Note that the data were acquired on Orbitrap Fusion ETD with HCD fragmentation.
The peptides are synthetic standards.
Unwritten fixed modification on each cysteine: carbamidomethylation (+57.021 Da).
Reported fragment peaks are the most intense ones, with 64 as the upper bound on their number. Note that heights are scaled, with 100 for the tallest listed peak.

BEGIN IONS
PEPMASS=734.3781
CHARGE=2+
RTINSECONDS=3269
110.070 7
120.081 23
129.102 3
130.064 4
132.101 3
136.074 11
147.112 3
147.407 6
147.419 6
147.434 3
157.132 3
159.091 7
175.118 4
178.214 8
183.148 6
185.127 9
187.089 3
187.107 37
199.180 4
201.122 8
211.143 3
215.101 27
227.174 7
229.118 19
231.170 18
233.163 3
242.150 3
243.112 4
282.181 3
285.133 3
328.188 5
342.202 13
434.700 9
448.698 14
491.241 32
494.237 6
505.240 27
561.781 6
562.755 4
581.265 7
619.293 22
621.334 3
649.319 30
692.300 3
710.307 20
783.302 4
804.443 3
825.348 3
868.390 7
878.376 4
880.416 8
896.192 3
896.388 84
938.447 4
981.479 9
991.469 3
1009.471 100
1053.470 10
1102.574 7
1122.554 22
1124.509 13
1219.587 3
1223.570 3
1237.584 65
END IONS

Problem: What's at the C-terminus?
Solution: Leucine or isoleucine, symbol L/I.

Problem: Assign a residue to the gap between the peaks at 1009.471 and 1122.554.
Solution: Spacing 113.083 -> leucine or isoleucine (L/I), residue mass 113.084.

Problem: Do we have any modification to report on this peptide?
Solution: No modification to report.

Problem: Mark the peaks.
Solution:
ion	m/z
y1+ +L	132.101
y2+ +V	231.170
b2+ +IA	185.127
b3+ +G	242.150
b5+ +DH	494.237
b6+ +S	581.265
b7+ +E	710.307
b8+ +W	896.388
b8++	448.698
b9+ +L	1009.471
b9++	505.240
b10+ +I	1122.554
b10++	561.781
b11+ +D	1237.584
b11++	619.293
y3-H2O+	328.188
b7-H2O+	692.300
b8-H2O+	878.376
b9-H2O+	991.469
a2+	157.132
a8+	868.390
a9+	981.479
int DV-CO	187.107
int LI-CO	199.180
int ID-CO	201.122
int DV	215.101
int LI	227.174
int ID	229.118
int LID	342.202
imm(H)	110.070
imm(W)	159.091

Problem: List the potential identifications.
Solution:
1) IAGDHSEWLIDVL (very high, 99%)

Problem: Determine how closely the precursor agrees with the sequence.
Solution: Taking 734.3775 as the calculated m/z, the error equals +0.8 ppm.

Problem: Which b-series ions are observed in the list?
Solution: b2, b3, b5, b6, b7, b8, b9, b10 and b11.

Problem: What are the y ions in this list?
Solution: y1 and y2.

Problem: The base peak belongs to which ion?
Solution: Ion: b9+. m/z: 1009.471. Corresponds to the first 9 residues (IAGDHSEWL), charge 1+.